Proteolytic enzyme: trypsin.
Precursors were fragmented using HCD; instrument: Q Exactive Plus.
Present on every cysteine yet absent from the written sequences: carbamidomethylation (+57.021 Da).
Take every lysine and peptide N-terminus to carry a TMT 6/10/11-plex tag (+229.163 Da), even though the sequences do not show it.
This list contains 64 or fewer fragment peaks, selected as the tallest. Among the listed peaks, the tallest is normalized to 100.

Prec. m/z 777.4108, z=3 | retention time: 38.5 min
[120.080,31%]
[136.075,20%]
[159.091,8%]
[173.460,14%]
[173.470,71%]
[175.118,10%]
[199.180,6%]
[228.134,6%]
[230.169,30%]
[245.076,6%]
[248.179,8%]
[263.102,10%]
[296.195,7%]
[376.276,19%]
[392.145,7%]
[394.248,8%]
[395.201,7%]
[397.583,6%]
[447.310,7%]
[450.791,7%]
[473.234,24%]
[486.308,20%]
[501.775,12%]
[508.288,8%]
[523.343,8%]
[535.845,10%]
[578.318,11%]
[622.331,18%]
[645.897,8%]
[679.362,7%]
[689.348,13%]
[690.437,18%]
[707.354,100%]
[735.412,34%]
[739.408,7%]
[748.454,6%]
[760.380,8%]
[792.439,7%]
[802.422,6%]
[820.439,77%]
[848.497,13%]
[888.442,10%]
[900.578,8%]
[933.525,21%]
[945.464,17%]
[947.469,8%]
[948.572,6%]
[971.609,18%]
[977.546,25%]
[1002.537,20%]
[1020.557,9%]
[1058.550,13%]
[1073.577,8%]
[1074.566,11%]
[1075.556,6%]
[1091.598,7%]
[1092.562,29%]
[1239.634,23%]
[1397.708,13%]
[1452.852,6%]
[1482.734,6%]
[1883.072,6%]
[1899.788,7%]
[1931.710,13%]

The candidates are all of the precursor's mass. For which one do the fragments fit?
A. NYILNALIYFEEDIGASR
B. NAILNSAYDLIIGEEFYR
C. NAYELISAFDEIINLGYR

Choice C (NAYELISAFDEIINLGYR). The number of matched b and y ions is 1 for A, 1 for B and 17 for C.

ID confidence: 0.99
Assignments:
- 707.354: b4+
- 820.439: b5+
- 735.412: y6+
- 120.080: immonium F
- 230.169: intact tag
- 1092.562: y9+
- 977.546: y8+
- 1239.634: y10+
- 933.525: b6+
- 1002.537: b7-H2O+
- 136.075: immonium Y
- 622.331: y5+
- 848.497: y7+
- 1397.708: y12+
- 689.348: b4-H2O+
- 578.318: b3+
- 1074.566: b8-NH3+
- 175.118: y1+
- 263.102: int FD
- 1020.557: b7+
- 508.288: y4+
- 1073.577: b8-H2O+
- 395.201: y3+
- 392.145: int FDE
- 1091.598: b8+
- 679.362: a4+
- 245.076: int DE
- 802.422: b5-H2O+
- 1482.734: b11+
- 1075.556: y9-NH3+
- 228.134: int IN